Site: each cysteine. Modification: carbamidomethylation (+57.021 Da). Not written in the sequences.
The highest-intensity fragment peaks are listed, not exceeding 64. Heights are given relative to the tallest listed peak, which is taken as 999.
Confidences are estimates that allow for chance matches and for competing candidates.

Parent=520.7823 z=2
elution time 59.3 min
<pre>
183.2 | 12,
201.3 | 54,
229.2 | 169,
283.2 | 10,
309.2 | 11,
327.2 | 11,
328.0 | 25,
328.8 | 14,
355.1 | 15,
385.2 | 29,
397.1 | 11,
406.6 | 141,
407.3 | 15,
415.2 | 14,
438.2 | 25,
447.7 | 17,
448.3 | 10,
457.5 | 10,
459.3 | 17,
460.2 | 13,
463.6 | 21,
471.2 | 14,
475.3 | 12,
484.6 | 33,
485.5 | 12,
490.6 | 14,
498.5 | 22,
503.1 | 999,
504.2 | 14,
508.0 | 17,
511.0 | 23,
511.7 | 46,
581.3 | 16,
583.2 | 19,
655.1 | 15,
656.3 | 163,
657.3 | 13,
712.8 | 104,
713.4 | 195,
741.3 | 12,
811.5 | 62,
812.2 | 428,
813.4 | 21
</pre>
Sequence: VEVGPVCFK(+6.02)
ID confidence: confident, 99%
Precursor error: +3.1 ppm | Share of listed intensity explained: 44% | Backbone bonds with an ion: 3 of 8 | Protein match: Collagen alpha-2(I) chain (Col1a2, Q01149) | Organism: Mus musculus | Precursor neutral mass: 1039.550 Da | Order not shown by the fragments: V1-E2, P5-K9
Assignments: 201.3 -> a2; 229.2 -> b2; 328.0 -> b3; 385.2 -> b4; 406.6 -> y7++; 511.7 -> prec-H2O++; 656.3 -> y5; 657.3 -> y5 isotope; 713.4 -> y6; 812.2 -> y7; 813.4 -> y7 isotope

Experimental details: Organism(s): Mus musculus. Recorded for this sample: strain: TtT/GF; material: cultured cells; silac mix: vehicle (light) and SB431542 TGFβ receptor I inhibitor (heavy); fraction: fraction 14. Peptides were generated by digestion with trypsin. Instrument | LTQ Orbitrap. Fragment m/z values are accurate only to about 0.5.